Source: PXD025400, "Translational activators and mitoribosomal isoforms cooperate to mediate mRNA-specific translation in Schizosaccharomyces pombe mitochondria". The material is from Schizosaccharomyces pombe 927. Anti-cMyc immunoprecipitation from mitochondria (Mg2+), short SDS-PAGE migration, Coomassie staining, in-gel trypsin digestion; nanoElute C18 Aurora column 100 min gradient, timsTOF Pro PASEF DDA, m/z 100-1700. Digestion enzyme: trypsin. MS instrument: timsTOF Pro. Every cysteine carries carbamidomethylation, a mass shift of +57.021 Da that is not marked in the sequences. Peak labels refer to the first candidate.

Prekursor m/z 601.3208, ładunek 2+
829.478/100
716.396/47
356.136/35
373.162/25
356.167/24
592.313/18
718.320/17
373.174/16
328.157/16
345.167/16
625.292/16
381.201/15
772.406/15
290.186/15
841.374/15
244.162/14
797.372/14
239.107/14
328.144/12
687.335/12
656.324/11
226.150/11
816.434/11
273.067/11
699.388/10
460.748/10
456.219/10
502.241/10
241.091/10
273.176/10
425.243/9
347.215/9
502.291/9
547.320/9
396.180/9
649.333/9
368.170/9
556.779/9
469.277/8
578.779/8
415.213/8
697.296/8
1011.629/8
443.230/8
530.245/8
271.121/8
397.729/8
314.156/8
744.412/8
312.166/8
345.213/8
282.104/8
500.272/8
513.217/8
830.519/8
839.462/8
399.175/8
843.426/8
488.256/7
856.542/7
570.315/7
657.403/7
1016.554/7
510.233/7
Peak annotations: {"y2+": 244.162, "y7+": 716.396, "y8+": 829.478, "b2+": 373.162, "b5+": 687.335, "a2+": 345.167, "precursor-H2O++": 592.313}
First choice: WWLNSTAVPK
Probability correct: 90%
Could also be: none
Modifications: none
Monoisotopic mass: 1200.6291 Da
Error: -1.7 ppm
Bond coverage: 4 of 9
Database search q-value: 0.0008
From protein: SH3 domain-containing protein C23A1.17 (SPAC23A1.17, O42854)
Measured neutral mass: 1200.627 Da
Residues the ladder does not order: N4-S5, T6-V8, P9-K10